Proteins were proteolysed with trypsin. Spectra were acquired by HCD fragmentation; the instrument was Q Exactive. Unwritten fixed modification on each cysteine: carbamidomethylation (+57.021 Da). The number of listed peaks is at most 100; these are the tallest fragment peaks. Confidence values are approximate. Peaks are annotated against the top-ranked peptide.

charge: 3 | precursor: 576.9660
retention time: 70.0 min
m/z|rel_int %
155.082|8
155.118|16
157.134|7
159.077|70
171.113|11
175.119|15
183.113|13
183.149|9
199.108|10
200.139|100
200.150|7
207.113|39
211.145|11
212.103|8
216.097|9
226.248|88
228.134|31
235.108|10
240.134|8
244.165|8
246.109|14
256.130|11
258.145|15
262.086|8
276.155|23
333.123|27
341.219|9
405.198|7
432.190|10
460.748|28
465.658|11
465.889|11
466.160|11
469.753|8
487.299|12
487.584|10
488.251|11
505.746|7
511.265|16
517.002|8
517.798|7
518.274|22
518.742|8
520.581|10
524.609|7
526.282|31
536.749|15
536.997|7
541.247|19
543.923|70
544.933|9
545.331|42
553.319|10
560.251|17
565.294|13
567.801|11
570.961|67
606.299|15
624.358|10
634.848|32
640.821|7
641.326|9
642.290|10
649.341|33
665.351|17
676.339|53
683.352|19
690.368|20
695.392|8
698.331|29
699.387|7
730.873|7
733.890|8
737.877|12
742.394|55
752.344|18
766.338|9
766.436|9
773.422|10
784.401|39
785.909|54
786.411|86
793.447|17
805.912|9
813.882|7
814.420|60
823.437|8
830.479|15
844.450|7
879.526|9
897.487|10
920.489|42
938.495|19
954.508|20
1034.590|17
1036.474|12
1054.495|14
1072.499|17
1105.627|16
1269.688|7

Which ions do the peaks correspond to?
276.16 y2, 405.20 y3, 665.35 y5, 793.45 y6, 1034.59 y8, 517.80 y8++, 1105.63 y9, 553.32 y9++, 634.85 y10++, 742.39 y12++, 785.91 y13++, 814.42 y14++, 159.08 b2, 246.11 b3, 258.15 y2-H2O, 690.37 y11-NH3++, 805.91 y14-NH3++, 570.96 parent-H2O+++, 786.41 y13++ isotope

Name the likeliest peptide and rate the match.
TGSSQYAIQKFIEEK
How sure: 99%
Lower-ranked matches: none

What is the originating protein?
Histone H1.1 (At1g06760, P26568), residues 80 to 94 (shared; other genes: 5).

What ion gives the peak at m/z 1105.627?
m/z: 1105.627 | Ion: y9 | Description: the last 9 residues (AIQKFIEEK), charge 1+

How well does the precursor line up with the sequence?
With a calculated m/z of 576.9649, the error comes to +1.8 ppm.

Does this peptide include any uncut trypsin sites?
The peptide has 1, after K10.